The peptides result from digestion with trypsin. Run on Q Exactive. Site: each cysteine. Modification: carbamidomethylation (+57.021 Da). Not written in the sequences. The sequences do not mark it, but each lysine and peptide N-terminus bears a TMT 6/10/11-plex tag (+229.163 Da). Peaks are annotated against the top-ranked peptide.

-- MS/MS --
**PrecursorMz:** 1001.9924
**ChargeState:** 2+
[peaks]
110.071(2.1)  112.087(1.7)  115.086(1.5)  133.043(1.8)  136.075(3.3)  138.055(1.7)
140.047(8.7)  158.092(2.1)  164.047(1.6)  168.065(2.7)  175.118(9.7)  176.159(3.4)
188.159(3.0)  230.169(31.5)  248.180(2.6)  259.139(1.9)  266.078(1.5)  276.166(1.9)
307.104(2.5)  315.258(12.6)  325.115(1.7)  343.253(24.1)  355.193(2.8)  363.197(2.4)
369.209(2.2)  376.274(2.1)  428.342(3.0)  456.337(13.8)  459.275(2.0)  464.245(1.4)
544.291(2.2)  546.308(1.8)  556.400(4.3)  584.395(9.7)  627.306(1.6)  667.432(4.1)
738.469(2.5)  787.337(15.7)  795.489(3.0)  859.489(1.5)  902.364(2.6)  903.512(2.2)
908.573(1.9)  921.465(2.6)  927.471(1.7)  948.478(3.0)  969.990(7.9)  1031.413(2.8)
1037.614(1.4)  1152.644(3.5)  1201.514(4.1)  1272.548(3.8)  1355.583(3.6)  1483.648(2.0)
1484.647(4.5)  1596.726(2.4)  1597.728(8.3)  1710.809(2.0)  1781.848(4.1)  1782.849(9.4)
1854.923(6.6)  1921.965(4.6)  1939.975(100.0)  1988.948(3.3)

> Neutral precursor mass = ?
Subtract 1.00728 from the m/z and multiply the result by 2: 2001.970 Da.

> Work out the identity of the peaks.
m/z 175.118: y_1 +R
m/z 276.166: y_2 +T
m/z 363.197: y_3 +S
m/z 464.245: y_4 +T
m/z 627.306: y_5 +Y
m/z 787.337: y_6 +C
m/z 902.364: y_7 +D
m/z 1031.413: y_8 +E
m/z 1201.514: y_10 +GI
m/z 1272.548: y_11 +A
m/z 343.253: b_1 +L
m/z 456.337: b_2 +L
m/z 584.395: b_3 +Q
m/z 859.489: b_6 +M[Oxidation]AG
m/z 158.092: y_1-NH3
m/z 259.139: y_2-NH3
m/z 1355.583: y_12-CH4SO
m/z 1483.648: y_13-CH4SO
m/z 1596.726: y_14-CH4SO
m/z 667.432: b_4-CH4SO
m/z 738.469: b_5-CH4SO
m/z 795.489: b_6-CH4SO
m/z 908.573: b_7-CH4SO
m/z 1037.614: b_8-CH4SO
m/z 1152.644: b_9-CH4SO
m/z 315.258: a_1
m/z 428.342: a_2
m/z 556.400: a_3
m/z 969.990: precursor-CH4SO++
m/z 112.087: imm. R-NH3
m/z 133.043: imm. C(cam)
m/z 136.075: imm. Y
m/z 230.169: intact tag

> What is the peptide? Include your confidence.
1. LLQM[Oxidation]AGIEDCYTSTR	0.99

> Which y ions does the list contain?
y1, y2, y3, y4, y5, y6, y7, y8, y10 and y11.

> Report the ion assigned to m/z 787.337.
That peak, m/z 787.337, is y_6: the last 6 residues (CYTSTR), charge 1+.